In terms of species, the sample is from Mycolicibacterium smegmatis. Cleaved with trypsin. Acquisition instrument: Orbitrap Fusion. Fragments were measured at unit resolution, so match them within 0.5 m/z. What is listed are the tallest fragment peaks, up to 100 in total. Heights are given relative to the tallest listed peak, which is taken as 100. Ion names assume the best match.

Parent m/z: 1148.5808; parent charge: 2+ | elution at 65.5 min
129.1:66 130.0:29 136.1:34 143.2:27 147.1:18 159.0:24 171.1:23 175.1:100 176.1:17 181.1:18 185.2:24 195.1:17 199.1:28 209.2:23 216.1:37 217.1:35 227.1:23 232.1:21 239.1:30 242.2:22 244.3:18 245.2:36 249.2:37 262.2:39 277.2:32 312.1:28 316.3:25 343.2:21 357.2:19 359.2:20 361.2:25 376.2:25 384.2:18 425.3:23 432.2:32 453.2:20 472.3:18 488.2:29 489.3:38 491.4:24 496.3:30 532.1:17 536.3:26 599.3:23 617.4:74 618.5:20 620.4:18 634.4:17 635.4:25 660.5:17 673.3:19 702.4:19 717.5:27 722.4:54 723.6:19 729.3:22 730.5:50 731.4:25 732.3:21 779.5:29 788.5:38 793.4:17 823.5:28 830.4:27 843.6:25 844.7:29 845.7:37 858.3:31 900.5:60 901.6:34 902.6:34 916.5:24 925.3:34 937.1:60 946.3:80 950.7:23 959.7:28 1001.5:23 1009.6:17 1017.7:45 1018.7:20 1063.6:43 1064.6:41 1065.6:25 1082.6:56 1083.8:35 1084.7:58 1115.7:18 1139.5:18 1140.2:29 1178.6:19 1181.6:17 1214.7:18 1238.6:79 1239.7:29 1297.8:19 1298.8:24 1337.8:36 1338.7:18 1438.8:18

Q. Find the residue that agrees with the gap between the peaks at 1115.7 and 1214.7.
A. The gap equals 99.0 and corresponds to valine (V), which has a residue mass of 99.1.

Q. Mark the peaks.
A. y(1) (175.1) | y(2) (312.1) | y(3) (425.3) | y(4) (496.3) | y(6) (722.4) | y(7) (823.5) | y(9) (1082.6) | y(10) (1181.6) | y(11) (1238.6) | y(12) (1337.8) | y(13) (1438.8) | y(14)^2 (788.5) | y(17)^2 (946.3) | b(2) (277.2) | b(7) (858.3) | b(10) (1115.7) | b(11) (1214.7) | a(2) (249.2) | a(7) (830.4) | p-H2O^2 (1139.5) | y(6) M+1 (723.6) | y(11) M+1 (1239.7) | y(12) M+1 (1338.7)

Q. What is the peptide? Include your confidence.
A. YLEPFAHTVGVMQTPEALHR
ID confidence: confident, 99%

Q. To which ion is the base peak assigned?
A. The signal at m/z 175.1 corresponds to y(1), namely the last residue (R), charge 1+.

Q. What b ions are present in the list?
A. b2, b7, b10 and b11.

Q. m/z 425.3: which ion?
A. m/z 425.3 represents y(3), namely the last 3 residues (LHR), charge 1+.

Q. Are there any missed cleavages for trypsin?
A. There are none.